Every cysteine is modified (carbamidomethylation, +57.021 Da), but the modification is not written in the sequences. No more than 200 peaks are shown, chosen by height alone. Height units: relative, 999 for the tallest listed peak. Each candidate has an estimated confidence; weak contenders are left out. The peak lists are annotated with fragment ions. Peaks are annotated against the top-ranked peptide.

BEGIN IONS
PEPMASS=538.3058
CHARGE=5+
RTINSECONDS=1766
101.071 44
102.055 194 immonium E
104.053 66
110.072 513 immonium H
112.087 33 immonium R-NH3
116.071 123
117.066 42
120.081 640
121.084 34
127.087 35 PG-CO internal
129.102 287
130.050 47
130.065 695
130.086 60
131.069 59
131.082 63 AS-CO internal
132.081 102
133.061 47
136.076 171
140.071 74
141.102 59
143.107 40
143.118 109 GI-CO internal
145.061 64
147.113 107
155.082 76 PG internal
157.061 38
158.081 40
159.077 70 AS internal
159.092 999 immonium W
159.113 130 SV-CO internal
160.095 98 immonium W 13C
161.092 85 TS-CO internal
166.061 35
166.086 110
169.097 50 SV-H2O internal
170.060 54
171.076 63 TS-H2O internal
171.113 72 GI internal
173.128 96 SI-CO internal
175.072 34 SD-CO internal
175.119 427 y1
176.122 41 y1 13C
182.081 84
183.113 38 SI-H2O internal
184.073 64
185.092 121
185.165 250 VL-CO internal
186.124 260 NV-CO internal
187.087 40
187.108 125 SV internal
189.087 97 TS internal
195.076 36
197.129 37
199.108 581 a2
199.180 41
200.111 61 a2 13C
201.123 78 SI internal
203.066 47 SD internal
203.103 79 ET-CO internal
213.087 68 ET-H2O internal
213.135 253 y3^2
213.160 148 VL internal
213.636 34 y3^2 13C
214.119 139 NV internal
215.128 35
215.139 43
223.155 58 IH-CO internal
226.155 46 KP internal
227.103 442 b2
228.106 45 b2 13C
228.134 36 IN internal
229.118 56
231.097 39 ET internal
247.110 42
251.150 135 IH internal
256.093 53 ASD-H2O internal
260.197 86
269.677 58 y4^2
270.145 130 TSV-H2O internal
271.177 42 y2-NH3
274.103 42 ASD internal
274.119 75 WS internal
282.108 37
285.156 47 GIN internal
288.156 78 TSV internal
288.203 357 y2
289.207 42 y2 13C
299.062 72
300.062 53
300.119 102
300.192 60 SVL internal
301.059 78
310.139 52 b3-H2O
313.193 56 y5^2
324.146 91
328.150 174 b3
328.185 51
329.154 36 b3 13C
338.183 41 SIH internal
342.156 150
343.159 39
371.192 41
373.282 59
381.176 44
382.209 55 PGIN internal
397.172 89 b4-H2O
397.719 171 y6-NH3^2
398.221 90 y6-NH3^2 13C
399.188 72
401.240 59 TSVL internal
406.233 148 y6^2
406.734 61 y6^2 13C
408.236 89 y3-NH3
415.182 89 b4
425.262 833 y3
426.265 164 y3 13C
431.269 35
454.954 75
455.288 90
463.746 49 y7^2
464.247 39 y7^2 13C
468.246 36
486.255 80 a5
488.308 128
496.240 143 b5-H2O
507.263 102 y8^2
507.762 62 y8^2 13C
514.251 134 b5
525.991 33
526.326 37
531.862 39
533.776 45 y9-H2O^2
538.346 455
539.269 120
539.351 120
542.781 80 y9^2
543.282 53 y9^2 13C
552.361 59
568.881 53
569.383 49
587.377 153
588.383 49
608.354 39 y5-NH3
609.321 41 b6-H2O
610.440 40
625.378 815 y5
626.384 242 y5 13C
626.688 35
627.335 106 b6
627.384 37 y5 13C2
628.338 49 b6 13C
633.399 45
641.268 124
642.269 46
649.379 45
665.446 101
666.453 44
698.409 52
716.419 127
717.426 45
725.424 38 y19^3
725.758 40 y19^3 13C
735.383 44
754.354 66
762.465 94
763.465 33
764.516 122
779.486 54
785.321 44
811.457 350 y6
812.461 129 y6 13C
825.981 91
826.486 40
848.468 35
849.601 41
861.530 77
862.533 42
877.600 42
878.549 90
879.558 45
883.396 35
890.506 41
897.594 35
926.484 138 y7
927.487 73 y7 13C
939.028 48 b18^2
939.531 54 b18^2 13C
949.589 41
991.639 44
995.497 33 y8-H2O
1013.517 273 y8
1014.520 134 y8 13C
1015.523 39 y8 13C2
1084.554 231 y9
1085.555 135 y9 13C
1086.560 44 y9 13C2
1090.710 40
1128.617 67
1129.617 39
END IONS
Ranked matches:
- PETSVLVLRKPGINVASDWSIHLR, probability 99%
Elemental formula: C121H199N35O34 | Mass error: +0.3 ppm | Intensity explained: 62% | Protein match: Neutral alpha-glucosidase AB (GANAB, Q14697) | Location: 921-944 | Taxon: Homo sapiens | Neutral mass: 2686.493 Da | Order taken from the database: P1-E2, V7-V15

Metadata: The sample was prepared from Homo sapiens. The sample: strain: EBV-transformed B-lymphoblastoid cell line; material: cells; medium: RPMI with 10% fetal calf serum; extract: HLA-DQ bound peptides, anti-DQ affinity purification and acid elution; method: nano-LC C18, Q Exactive data-dependent acquisition, positive mode. Fragmentation mode: HCD.